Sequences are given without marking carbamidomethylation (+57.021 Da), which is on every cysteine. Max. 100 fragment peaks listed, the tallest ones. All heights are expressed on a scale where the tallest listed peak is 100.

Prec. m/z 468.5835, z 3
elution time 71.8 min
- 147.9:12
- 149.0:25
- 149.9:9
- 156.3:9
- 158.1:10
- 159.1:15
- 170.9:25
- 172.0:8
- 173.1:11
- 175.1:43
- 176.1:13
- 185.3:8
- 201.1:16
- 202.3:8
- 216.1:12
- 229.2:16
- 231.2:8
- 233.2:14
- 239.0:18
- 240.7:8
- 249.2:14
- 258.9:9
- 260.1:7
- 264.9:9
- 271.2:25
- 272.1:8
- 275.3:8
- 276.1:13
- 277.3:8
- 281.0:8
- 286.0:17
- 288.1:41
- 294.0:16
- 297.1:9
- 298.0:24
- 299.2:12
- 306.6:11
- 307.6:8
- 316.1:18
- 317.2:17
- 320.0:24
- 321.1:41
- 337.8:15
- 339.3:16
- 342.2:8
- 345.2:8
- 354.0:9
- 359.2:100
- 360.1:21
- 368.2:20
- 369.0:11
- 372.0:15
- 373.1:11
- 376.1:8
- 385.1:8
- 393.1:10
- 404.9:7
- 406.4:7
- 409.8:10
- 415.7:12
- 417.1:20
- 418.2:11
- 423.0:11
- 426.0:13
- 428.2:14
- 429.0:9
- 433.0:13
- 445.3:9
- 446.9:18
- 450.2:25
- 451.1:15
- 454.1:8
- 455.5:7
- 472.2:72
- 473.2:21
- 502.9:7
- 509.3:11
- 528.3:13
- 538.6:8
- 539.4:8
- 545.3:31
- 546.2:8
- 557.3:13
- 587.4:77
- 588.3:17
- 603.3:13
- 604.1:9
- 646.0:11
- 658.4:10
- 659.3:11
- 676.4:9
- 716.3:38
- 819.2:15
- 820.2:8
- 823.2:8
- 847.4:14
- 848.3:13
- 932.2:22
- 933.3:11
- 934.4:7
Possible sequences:
* IKWEMEDLALR, 99%
Mods: none
Calculated mass: 1402.7279 Da
Precursor mass error: +0.6 ppm
Backbone bonds with an ion: 9 of 10
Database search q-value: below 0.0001
Source protein: GTP diphosphokinase (HMPREF0389_00469, D6GSB2)
Neutral mass: 1402.729 Da
Residues the ladder does not order: K2-W3
Assignments: 175.1 y1, 288.1 y2, 359.2 y3, 472.2 y4, 587.4 y5, 294.0 y5^2+, 716.3 y6, 847.4 y7, 646.0 y10^2+, 428.2 b3, 557.3 b4, 158.1 y1-NH3, 271.2 y2-NH3, 342.2 y3-NH3, 159.1 imm(W), 360.1 y3 M+1, 473.2 y4 M+1, 588.3 y5 M+1

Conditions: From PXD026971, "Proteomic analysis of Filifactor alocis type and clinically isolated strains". organism=Filifactor alocis. Recorded for this sample: material: cells; medium: fastidious anaerobe agar; time: 3 days; extract: tryptic digest (PreOmics iST). Digestion: trypsin. Spectra from Orbitrap Fusion, fragmentation method HCD. Fragment masses are of low resolution, good to about 0.5 m/z.